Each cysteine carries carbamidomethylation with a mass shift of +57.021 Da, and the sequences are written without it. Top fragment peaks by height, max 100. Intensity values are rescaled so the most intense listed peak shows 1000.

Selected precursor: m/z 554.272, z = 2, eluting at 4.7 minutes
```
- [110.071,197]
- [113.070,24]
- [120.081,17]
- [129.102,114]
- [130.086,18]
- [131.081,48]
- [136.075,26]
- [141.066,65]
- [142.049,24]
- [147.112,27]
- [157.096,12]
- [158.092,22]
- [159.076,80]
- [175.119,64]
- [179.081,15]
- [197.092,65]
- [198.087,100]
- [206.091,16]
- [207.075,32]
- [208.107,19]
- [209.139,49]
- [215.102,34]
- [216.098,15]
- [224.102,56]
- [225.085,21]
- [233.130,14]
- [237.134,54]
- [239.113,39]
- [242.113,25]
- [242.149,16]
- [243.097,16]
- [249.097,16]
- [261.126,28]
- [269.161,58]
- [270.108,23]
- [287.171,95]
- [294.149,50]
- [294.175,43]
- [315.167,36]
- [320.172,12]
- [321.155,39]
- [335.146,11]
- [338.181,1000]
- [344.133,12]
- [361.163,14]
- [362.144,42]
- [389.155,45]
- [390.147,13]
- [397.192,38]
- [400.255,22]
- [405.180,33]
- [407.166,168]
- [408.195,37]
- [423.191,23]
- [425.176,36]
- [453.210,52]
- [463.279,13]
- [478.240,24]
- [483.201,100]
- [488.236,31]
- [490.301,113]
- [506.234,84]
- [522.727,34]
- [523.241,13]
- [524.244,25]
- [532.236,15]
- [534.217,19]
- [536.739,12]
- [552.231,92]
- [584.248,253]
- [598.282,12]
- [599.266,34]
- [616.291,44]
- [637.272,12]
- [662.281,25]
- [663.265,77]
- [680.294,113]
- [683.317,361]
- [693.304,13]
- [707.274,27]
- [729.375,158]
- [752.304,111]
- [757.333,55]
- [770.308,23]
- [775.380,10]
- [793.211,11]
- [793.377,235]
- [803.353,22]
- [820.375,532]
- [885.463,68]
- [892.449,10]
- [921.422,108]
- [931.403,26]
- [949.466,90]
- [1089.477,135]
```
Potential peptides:
#1 GTGVLQEEM[+15.9949]K [confident, 99%]
PTMs: oxidation on M9 | Molecular formula: C45H78N12O18S | Calculated mass: 1106.5278 Da | Matched intensity: 27% | Bond coverage: 8 of 9 | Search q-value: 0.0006 | Stretches of unproven order: G1-T2
Interpreted peaks: y1-H2O 129.102; y1-NH3 130.086; a2 131.081; b2-H2O 141.066; y1 147.112; b2 159.076; b3-H2O 198.087; b3 216.098; a4 287.171; y2 294.149; b4 315.167; y6++ 397.192; y3-H2O 405.180; y3 423.191; y4-CH4SO 488.236; y4-H2O 534.217; y4 552.231; y5-CH4SO 616.291; y5-H2O 662.281; y5-NH3 663.265; y5 680.294; y6-CH4SO 729.375; y6 793.377; y8-CH4SO 885.463; y7 892.449; y8 949.466

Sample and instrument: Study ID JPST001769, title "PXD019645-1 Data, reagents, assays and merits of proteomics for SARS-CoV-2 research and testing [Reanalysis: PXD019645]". Digestion was done with trypsin. The instrument was Orbitrap Fusion Lumos.